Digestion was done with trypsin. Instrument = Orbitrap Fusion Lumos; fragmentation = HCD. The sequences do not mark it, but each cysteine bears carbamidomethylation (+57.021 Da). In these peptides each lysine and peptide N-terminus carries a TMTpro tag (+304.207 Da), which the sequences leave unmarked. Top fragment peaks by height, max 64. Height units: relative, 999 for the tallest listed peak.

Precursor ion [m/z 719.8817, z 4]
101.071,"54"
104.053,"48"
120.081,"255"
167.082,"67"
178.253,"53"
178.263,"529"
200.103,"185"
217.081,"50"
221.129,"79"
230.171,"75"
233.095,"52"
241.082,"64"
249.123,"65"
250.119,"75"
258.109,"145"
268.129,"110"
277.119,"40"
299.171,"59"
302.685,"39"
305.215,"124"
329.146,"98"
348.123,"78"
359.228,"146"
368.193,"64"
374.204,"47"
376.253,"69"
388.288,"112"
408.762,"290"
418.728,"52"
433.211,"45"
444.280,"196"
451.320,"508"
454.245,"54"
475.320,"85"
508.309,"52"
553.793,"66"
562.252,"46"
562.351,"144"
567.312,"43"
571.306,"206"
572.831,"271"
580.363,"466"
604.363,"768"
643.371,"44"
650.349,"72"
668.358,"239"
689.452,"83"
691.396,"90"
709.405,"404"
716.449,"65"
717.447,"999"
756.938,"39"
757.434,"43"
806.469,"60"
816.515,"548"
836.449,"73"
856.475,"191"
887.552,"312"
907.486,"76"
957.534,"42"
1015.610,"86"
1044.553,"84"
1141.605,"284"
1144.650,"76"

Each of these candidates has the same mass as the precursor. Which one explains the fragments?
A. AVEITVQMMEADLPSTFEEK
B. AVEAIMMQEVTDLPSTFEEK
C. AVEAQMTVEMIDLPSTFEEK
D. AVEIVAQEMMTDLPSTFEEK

Candidate D. Match counts for b and y ions: 12 for A, 11 for B, 11 for C and 15 for D.

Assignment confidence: secure, 99%
Ion assignments:
mz,ion
451.320,y1
580.363,y2
709.405,y3
856.475,y4
1044.553,y6
1141.605,y7
571.306,y7^2+
376.253,b1
475.320,b2
604.363,b3
717.447,b4
816.515,b5
887.552,b6
1015.610,b7
1144.650,b8
562.351,y2-18
691.396,y3-18
689.452,a4
200.103,internal AQ
217.081,internal TD
221.129,internal TF-28
233.095,internal MT
249.123,internal TF
258.109,internal QE
277.119,internal FE
299.171,internal VAQ
329.146,internal AQE
348.123,internal MTD
433.211,internal PSTF
562.252,internal PSTFE
101.071,imm(Q)
104.053,imm(M)
120.081,imm(F)
305.215,whole tag